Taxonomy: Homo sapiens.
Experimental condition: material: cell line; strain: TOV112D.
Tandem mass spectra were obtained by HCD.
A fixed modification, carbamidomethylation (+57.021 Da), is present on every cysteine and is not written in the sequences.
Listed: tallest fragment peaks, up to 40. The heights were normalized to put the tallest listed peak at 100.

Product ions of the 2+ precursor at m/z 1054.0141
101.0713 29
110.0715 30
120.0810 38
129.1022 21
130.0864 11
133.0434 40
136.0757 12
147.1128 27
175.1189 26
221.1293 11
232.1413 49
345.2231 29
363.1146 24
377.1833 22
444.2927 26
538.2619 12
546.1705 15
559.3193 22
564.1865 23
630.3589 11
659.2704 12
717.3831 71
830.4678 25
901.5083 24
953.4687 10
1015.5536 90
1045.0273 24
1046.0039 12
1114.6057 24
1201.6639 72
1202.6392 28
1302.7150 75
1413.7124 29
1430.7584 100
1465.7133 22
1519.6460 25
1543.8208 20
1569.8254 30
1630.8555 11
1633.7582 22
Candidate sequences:
* MACGGSIQTSVNALSADVLGR	90%
Mods: only the fixed ones
Calculated mass: 2106.0198 Da
Taxon: Homo sapiens
Measured neutral mass: 2106.014 Da
Assigned peaks: 101.0713 [imm Q]; 133.0434 [imm C(cam)]; 175.1189 [y1]; 232.1413 [y2]; 345.2231 [y3]; 363.1146 [b3]; 444.2927 [y4]; 546.1705 [b6-H2O]; 559.3193 [y5]; 564.1865 [b6]; 630.3589 [y6]; 659.2704 [b7-H2O]; 717.3831 [y7]; 830.4678 [y8]; 901.5083 [y9]; 1015.5536 [y10]; 1045.0273 [p-H2O^2]; 1114.6057 [y11]; 1201.6639 [y12]; 1302.7150 [y13]; 1413.7124 [y14-NH3]; 1430.7584 [y14]; 1543.8208 [y15]; 1630.8555 [y16]